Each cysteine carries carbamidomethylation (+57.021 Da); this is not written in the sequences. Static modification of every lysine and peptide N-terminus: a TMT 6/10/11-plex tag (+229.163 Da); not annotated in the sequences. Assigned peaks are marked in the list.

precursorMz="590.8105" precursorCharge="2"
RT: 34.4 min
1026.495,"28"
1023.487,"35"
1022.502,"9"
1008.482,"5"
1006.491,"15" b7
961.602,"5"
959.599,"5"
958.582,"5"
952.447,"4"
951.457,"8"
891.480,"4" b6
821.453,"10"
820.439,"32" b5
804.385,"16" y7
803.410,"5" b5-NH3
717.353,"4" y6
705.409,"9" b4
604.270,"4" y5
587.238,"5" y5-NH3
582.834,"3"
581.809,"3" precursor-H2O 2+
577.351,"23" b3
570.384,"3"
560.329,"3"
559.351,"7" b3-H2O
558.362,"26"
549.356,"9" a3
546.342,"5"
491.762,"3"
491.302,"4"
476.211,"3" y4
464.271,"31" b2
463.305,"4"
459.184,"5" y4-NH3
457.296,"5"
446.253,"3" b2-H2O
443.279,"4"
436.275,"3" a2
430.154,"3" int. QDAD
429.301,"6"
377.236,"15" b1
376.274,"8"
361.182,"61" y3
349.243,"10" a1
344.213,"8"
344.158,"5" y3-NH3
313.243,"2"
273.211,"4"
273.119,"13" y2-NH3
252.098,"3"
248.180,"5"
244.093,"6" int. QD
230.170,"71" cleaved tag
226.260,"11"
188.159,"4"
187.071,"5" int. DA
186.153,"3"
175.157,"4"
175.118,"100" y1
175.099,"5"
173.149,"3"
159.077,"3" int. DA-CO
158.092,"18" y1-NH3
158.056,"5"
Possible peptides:
1) FSIQDADR (confident)
PTMs: only the fixed ones | Theoretical neutral mass: 1179.6087 Da | Precursor error: -1.9 ppm | Backbone bonds with an ion: 7 of 7 | Protein: Phospholipid scramblase 3 (PLSCR3, Q9NRY6) | Location: 194-201 | Precursor neutral mass: 1179.606 Da | Residues whose order the peaks leave open: none

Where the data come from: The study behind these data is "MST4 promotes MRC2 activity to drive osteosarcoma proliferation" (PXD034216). The analysed material came from Homo sapiens. The sample: strain: SaOS-2; material: osteosarcoma cells; tmt mix: MST4 overexpression and empty vector control, three replicates each. Proteolysis was carried out with trypsin. Instrument and fragmentation method: Orbitrap Fusion, HCD.